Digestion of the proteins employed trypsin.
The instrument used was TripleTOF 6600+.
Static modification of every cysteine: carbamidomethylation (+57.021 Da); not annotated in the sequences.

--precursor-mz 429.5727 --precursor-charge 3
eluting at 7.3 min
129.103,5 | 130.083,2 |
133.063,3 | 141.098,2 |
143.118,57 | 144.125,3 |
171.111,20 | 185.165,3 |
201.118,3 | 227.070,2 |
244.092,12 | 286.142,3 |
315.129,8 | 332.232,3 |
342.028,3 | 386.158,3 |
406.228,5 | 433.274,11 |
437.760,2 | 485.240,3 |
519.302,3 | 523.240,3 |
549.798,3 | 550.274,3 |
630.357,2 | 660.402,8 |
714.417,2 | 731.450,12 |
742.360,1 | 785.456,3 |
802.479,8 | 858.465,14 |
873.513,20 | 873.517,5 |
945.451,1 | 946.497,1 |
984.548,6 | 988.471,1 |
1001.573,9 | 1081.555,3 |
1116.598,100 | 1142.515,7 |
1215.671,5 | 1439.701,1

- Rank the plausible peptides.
  AVDQAAANITGKK (99%)

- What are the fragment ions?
  - y1-H2O, 129.103
- a2, 143.118
- b2, 171.111
- int DQ, 244.092
- b3, 286.142
- int DQA, 315.129
- y3, 332.232
- y4, 433.274
- b5, 485.240
- y11-H2O²⁺, 549.798
- y6, 660.402
- y7-NH3, 714.417
- y7, 731.450
- y8-NH3, 785.456
- y8, 802.479
- y9, 873.517
- y10-NH3, 984.548
- y10, 1001.573
- y11, 1116.598
- y12, 1215.671

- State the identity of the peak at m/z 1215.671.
  For m/z 1215.671, the assignment is y12: the last 12 residues (VDQAAANITGKK), charge 1+.

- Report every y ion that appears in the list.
  y3, y4, y6, y7, y8, y9, y10, y11 and y12.

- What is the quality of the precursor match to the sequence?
  By calculation the m/z is 429.5736, which means an error of -2.1 ppm.

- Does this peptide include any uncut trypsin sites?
  1 found, after K12.